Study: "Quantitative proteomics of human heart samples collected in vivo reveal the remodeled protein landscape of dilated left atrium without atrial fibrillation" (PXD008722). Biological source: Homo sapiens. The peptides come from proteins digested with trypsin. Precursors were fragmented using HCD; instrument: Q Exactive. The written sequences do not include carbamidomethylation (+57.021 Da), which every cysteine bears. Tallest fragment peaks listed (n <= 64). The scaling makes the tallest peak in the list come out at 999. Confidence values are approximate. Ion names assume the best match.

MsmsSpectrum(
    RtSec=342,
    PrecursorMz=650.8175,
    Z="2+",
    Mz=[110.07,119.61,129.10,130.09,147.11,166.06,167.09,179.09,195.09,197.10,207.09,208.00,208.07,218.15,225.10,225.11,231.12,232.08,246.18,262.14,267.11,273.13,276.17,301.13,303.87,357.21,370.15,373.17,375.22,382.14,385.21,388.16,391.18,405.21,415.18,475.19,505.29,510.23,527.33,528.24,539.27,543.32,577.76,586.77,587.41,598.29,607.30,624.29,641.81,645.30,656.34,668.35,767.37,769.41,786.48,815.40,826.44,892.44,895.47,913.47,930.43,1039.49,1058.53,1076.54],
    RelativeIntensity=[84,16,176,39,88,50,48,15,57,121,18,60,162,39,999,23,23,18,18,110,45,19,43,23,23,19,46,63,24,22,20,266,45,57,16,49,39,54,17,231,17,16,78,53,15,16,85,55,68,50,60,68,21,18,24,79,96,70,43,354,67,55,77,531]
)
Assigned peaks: 147.11 is y1 +K, 262.14 is y2 +D, 391.18 is y3 +E, 528.24 is y4 +H, 656.34 is y5 +K, 769.41 is y6 +L, 826.44 is y7 +G, 913.47 is y8 +S, 1076.54 is y9 +Y, 607.30 is y10 2+ +H, 225.10 is b2 +SH, 388.16 is b3 +Y, 475.19 is b4 +S, 645.30 is b6 +GL, 1039.49 is b9 +KHE, 577.76 is b10 2+ +D, 129.10 is y1-H2O, 130.09 is y1-NH3, 373.17 is y3-H2O, 510.23 is y4-H2O, 405.21 is y7-NH3 2+, 895.47 is y8-H2O, 1058.53 is y9-H2O, 598.29 is y10-H2O 2+, 207.09 is b2-H2O, 370.15 is b3-H2O, 892.44 is b8-H2O, 197.10 is a2, 641.81 is p-H2O 2+, 267.11 is HE internal, 273.13 is HY-CO internal, 301.13 is HY internal, 382.14 is HED internal, 110.07 is immonium H
Candidate: SHYSGLKHEDK
How sure: very high
Modified residues: none; Molecular formula: C56H85N17O19; Intensity explained: 78%; Backbone bonds with an ion: 10 of 10; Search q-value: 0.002; Neutral mass: 1299.620 Da; Residues the ladder does not order: none